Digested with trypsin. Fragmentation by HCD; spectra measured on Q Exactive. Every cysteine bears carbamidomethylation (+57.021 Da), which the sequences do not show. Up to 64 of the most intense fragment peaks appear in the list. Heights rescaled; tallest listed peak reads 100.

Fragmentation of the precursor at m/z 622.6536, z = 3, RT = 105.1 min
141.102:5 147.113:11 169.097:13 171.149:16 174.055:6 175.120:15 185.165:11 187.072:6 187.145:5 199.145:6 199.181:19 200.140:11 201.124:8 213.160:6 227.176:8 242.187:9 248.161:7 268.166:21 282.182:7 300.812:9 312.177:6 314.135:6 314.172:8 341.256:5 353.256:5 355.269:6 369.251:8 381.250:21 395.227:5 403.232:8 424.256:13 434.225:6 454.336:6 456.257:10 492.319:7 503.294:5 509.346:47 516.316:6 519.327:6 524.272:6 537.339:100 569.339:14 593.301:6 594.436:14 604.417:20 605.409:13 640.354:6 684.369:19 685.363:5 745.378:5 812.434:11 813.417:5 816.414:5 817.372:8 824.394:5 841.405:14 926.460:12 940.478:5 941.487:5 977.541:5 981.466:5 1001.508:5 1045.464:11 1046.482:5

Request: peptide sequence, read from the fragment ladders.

The uncharged mass of the precursor at m/z 622.6536 (3+) is 1864.939 Da.

y ladder as read from the C-terminus, with water plus a proton (19.018) as the base:
y1 147.113: +128.095 = K
y2 248.161: +101.048 = T
y3 395.227: +147.066 = F
y4 524.272: +129.045 = E
y6 841.405: +317.133 = a gap consistent with M + W
y7 940.478: +99.073 = V
The whole peptide (MH+) lies 925.47 above the last y ion, matching unidentified residues

The b ladder begins at 1.007 (a proton) and is read from the N-terminus:
b 456.257: +455.250 = unidentified residues
b 569.339: +113.082 = L/I
b 684.369: +115.030 = D
b 812.434: +128.065 = Q
b 926.460: +114.026 = N

Sequence with mass gaps: {455.250}LDQNV{317.133}EFTK. Any L could be I.

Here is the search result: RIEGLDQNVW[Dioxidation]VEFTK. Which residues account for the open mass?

455.250 Da is RIEG, whose residues add up to 455.249.
317.133 Da is W[Dioxidation]V, whose residues add up to 317.138.
Whole peptide: calculated 1864.932 Da, measured 1864.939.

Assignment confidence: 0.90
Assignments: 684.369 (b6); 841.405 (y6); 569.339 (b5); 926.460 (b8); 147.113 (y1); 812.434 (b7); 456.257 (b4); 248.161 (y2); 312.177 (y5 2+); 524.272 (y4); 395.227 (y3); 941.487 (y7 13C); 824.394 (y6-NH3); 940.478 (y7)